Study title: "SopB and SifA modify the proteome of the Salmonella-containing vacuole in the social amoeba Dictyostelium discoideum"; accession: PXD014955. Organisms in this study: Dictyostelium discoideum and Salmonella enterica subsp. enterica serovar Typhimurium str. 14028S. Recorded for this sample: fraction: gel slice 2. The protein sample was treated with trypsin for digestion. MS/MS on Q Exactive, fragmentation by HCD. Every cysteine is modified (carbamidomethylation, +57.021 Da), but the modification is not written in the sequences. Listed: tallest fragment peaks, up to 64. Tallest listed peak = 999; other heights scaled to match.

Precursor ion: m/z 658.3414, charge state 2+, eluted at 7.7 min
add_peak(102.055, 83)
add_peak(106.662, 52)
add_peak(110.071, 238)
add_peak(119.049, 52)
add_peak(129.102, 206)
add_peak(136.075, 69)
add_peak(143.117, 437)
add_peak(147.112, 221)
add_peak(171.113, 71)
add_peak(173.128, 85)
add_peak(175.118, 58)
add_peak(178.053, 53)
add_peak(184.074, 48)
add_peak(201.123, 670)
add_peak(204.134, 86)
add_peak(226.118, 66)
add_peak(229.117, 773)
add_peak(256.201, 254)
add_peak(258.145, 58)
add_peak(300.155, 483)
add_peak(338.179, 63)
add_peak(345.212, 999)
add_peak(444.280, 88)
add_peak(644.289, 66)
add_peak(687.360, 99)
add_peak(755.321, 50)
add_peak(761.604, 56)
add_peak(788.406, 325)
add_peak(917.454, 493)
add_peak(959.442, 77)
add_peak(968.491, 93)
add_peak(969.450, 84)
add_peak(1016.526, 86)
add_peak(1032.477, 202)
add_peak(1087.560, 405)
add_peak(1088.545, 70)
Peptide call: VEAVETNEVPTK
Confidence in the match: very high
Molecular formula: C56H94N14O22 | Monoisotopic mass: 1314.6667 Da | Explained intensity: 74% | Bond coverage: 8 of 11 | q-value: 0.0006 | Observed mass: 1314.668 Da | Residues whose order the peaks leave open: V1-E2, N7-E8, P10-T11
Annotated peaks: y1 147.11 | y3 345.21 | y4 444.28 | y6 687.36 | y7 788.41 | y8 917.45 | y9 1016.53 | y10 1087.56 | b2 229.12 | b3 300.16 | y1-18 129.10 | a2 201.12 | internal AV-28 143.12 | internal AV 171.11 | E immonium 102.06